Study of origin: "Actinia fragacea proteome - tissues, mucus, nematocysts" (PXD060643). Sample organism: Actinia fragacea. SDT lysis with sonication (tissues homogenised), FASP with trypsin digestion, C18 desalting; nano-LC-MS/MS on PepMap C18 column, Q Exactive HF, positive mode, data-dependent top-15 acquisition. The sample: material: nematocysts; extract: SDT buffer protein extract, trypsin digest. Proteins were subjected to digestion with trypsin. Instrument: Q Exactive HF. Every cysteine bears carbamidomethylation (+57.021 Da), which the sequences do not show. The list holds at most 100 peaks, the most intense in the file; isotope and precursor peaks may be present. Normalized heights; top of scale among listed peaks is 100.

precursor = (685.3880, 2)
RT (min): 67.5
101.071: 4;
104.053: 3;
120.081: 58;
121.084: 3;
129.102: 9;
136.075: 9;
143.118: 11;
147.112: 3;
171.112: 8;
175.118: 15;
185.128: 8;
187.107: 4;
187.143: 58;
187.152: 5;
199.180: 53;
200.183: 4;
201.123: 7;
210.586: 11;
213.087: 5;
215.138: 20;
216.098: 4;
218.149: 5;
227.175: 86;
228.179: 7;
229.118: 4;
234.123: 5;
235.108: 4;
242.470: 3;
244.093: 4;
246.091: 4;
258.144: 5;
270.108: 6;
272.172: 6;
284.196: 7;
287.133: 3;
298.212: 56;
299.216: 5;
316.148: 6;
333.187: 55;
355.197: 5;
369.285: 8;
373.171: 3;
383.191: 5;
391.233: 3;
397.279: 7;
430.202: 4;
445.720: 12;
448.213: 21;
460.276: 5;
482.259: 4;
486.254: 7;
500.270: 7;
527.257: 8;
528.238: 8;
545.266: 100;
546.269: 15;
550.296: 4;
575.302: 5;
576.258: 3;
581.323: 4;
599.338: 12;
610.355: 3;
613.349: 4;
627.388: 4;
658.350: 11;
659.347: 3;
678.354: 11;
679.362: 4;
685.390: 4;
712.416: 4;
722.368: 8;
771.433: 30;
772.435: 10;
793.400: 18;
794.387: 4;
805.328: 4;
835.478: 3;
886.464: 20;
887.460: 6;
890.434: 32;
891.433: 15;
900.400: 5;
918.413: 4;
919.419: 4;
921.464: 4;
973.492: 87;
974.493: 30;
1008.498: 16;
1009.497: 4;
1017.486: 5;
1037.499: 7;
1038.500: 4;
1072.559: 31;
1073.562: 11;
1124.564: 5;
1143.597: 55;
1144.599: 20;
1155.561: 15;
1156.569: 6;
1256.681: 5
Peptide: ILAVSDLLPN[Deamidated]GTR
P(correct): 0.99
PTMs: deamidation on N10 | Elemental formula: C60H104N16O20 | Theoretical neutral mass: 1368.7613 Da | Error: +0.1 ppm | Order not fixed by the main ion series: G11-T12
Peak labels:
y1	175.118
y3	333.187
y4	448.213
y5	545.266
y6	658.350
y7	771.433
y8	886.464
y9	973.492
y10	1072.559
y11	1143.597
y12	1256.681
b2	227.175
b3	298.212
b4	397.279
b6	599.338
b7	712.416
y4-H2O	430.202
y5-H2O	527.257
y5-NH3	528.238
b6-H2O	581.323
a2	199.180
a4	369.285
parent++	685.390
int AV-CO	143.118
int AV	171.112
int LA	185.128
int VS	187.107
int DL-CO	201.123
int PN[Deamidated]	213.087
int DL	229.118
int AVS	258.144
int PN[Deamidated]G	270.108
int LAV	284.196
int SDL	316.148
int AVSD	373.171
int LPN[Deamidated]G	383.191
a2 M+1	200.183
b2 M+1	228.179
b3 M+1	299.216
y5 M+1	546.269
y6 M+1	659.347
y7 M+1	772.435
y8 M+1	887.460
y9 M+1	974.493
y10 M+1	1073.562
y11 M+1	1144.599